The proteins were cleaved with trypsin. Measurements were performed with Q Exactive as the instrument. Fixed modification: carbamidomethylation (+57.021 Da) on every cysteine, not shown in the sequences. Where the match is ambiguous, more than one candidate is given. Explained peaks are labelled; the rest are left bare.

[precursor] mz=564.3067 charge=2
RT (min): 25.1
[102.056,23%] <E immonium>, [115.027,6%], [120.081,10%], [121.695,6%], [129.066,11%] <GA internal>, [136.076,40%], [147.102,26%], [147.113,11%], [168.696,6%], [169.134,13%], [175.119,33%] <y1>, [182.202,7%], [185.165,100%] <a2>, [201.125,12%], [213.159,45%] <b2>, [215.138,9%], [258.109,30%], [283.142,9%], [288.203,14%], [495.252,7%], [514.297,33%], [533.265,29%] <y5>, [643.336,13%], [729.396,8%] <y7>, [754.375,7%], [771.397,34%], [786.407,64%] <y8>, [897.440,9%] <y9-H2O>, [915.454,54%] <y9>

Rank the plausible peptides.
VLEGPVGATER
Assignment confidence: 0.99
Runners-up: nothing close

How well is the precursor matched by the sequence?
Using the theoretical m/z of 564.3064, one obtains an error of +0.5 ppm.

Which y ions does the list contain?
y1, y5, y7, y8 and y9.